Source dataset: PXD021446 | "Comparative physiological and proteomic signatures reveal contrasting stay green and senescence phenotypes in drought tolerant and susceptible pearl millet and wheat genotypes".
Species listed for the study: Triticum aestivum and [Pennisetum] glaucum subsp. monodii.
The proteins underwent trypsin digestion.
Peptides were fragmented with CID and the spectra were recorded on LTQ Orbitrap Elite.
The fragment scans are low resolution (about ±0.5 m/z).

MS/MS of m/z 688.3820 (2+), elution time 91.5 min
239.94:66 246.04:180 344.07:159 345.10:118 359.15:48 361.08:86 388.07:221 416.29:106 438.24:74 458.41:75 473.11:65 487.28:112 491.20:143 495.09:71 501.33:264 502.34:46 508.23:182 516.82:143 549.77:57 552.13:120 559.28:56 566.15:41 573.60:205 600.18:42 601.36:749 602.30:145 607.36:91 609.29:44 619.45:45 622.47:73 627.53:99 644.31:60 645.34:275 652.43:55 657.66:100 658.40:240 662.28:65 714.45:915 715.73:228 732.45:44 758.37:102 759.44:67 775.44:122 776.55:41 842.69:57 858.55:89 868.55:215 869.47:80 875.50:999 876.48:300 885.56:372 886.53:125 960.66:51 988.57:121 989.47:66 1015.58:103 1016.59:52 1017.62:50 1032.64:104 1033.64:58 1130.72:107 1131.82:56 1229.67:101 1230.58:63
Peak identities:
246.04: y2
344.07: b3
359.15: y3
416.29: y4
473.11: b4-H2O
487.28: y5
491.20: b4
516.82: y9++
573.60: y10++
601.36: y6
602.30: y6 isotope
644.31: b5-H2O
645.34: b5-NH3
662.28: b5
714.45: y7
758.37: b6-NH3
775.44: b6
776.55: b6 isotope
868.55: y8-NH3
869.47: y8-NH3 isotope
885.56: y8
886.53: y8 isotope
1015.58: y9-NH3
1016.59: y9-NH3 isotope
1032.64: y9
1033.64: y9 isotope
1130.72: b10
1131.82: b10 isotope
1229.67: b11
1230.58: b11 isotope
Potential peptides:
1) DDLFK[+43.0058]INAGIVK, probability 90%
Precursor mass error: -0.9 ppm
Intensity explained: 54%
Observed mass: 1374.749 Da
Stretches of unproven order: none